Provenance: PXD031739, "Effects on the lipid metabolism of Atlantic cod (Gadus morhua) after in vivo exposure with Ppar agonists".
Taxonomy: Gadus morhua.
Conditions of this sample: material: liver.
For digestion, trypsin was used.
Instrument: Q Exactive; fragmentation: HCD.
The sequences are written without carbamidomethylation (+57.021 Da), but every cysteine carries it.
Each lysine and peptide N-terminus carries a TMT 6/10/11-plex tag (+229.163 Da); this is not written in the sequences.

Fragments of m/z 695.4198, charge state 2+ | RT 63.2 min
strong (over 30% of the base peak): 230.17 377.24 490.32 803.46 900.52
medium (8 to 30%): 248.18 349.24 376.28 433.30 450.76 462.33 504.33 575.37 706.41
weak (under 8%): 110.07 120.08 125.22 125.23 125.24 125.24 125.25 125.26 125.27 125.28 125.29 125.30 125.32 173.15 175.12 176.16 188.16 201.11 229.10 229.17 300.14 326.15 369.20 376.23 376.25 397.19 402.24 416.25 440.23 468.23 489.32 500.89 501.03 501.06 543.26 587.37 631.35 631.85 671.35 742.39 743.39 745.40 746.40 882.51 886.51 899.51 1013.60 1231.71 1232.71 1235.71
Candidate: FIPPMAAGK, probability 99%
Mods: only the fixed ones
Mass error: -0.4 ppm
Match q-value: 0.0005
Identified fragments: 377.24 b_1; 900.52 y_7; 490.32 b_2; 230.17 tag ion; 803.46 y_6; 462.33 a_2; 349.24 a_1; 575.37 y_4; 450.76 y_7++; 504.33 y_3; 433.30 y_2; 706.41 y_5; 376.28 y_1; 1013.60 y_8; 402.24 y_6++; 397.19 PPMA internal; 468.23 PPMAA internal; 120.08 immonium F; 201.11 PM-CO internal; 300.14 PMA internal; 326.15 PPM internal; 229.10 PM internal; 587.37 b_3; 886.51 b_6